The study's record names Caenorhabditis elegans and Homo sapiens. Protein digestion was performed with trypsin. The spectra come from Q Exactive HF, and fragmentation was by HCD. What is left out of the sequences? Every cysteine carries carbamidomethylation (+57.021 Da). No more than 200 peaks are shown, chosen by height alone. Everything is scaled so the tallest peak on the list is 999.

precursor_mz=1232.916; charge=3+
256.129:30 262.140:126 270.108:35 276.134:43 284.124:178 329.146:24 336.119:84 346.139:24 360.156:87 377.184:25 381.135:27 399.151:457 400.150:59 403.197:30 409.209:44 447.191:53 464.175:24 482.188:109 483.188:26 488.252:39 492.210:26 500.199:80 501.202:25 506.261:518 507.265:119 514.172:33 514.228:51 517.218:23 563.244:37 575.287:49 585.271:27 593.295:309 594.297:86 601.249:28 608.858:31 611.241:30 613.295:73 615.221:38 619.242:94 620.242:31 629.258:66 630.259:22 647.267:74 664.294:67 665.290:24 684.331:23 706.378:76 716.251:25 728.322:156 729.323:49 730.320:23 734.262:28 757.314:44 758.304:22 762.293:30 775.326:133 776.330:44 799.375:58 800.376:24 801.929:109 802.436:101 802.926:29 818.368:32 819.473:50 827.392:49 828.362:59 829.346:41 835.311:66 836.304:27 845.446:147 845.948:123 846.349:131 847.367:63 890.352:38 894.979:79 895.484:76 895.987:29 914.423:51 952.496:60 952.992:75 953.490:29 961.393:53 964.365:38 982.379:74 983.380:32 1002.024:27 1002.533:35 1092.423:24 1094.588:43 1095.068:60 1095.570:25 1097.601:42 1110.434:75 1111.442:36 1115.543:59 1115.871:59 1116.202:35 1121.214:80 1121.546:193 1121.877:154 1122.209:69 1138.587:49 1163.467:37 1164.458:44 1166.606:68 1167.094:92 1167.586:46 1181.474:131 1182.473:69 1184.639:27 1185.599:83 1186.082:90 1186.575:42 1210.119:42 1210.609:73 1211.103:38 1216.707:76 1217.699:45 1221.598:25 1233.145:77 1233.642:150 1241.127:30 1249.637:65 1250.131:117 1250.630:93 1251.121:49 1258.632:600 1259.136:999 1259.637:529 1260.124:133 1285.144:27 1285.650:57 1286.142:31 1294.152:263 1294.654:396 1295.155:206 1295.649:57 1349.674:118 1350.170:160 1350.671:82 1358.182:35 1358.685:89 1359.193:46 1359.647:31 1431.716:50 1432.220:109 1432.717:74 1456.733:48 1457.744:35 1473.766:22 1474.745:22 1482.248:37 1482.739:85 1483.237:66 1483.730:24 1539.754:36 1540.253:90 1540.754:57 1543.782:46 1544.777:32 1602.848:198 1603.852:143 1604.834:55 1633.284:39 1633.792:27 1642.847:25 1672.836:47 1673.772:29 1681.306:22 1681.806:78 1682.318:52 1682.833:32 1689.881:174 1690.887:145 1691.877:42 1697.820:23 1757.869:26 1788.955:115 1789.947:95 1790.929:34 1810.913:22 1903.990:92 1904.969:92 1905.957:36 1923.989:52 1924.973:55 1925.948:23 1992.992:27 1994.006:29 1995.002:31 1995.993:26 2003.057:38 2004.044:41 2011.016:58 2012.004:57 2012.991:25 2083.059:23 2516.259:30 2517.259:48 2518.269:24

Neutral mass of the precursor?
3695.726 Da, calculated as (m/z − 1.00728) × 3.

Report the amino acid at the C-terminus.
Lysine, K.

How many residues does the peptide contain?
The peptide is 35 residues long.

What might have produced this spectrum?
GYDPGEDTFQAPSGSGQVDVSPSSDRLQLLSPFDK (near certain)

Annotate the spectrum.
256.129 int(APS), 262.140 y2+, 270.108 int(DPG), 276.134 int(FQ), 284.124 int(PGE), 329.146 int(PSGS), 336.119 b3+, 360.156 int(PFD), 377.184 int(TFQ), 399.151 int(DPGE), 400.150 int(DPGE) 13C, 409.209 y3+, 447.191 int(SPFD), 488.252 y4-H2O+, 492.210 int(DTFQ), 500.199 int(PGEDT), 501.202 int(PGEDT) 13C, 506.261 y4+, 507.265 y4+ 13C, 514.228 int(PSGSGQ), 575.287 y5-H2O+, 593.295 y5+, 594.297 y5+ 13C, 608.858 y10++, 619.242 b6+, 620.242 b6+ 13C, 647.267 int(PGEDTF), 706.378 y6+, 716.251 b7-H2O+, 734.262 b7+, 801.929 y14++, 802.436 y14++ 13C, 835.311 b8+, 845.446 y15++, 845.948 y15++ 13C, 894.979 y16++, 895.484 y16++ 13C, 895.987 y16++ 13C2, 952.496 y17++, 952.992 y17++ 13C, 953.490 y17++ 13C2, 964.365 b9-H2O+, 982.379 b9+, 983.380 b9+ 13C, 1002.024 y18++, 1002.533 y18++ 13C, 1092.423 b10-H2O+, 1110.434 b10+, 1111.442 b10+ 13C, 1121.214 y32+++, 1121.546 y32+++ 13C, 1121.877 y32+++ 13C2, 1122.209 y32+++ 13C3, 1163.467 b11-H2O+, 1164.458 b11-NH3+, 1166.606 y22++, 1181.474 b11+, 1182.473 b11+ 13C, 1210.119 y23++, 1216.707 y10+, 1249.637 y24-H2O++, 1250.131 y24-NH3++, 1250.630 y24-NH3++ 13C, 1251.121 y24-NH3++ 13C2, 1258.632 y24++, 1259.136 y24++ 13C, 1259.637 y24++ 13C2, 1285.144 y25-H2O++, 1285.650 y25-NH3++, 1286.142 y25-NH3++ 13C, 1294.152 y25++, 1294.654 y25++ 13C, 1295.155 y25++ 13C2, 1295.649 y25++ 13C3, 1349.674 y26-NH3++, 1350.170 y26-NH3++ 13C, 1350.671 y26-NH3++ 13C2, 1358.182 y26++, 1358.685 y26++ 13C, 1359.193 y26++ 13C2, 1431.716 y27++, 1432.220 y27++ 13C, 1432.717 y27++ 13C2, 1482.248 y28++, 1482.739 y28++ 13C, 1483.237 y28++ 13C2, 1483.730 y28++ 13C3, 1539.754 y29++, 1540.253 y29++ 13C, 1540.754 y29++ 13C2, 1602.848 y14+, 1603.852 y14+ 13C, 1681.306 y32++, 1681.806 y32++ 13C, 1682.318 y32++ 13C2, 1682.833 y32++ 13C3, 1689.881 y15+, 1690.887 y15+ 13C, 1691.877 y15+ 13C2, 1788.955 y16+, 1789.947 y16+ 13C, 1903.990 y17+, 2003.057 y18+, 2004.044 y18+ 13C, 2516.259 y24+, 2517.259 y24+ 13C, 2518.269 y24+ 13C2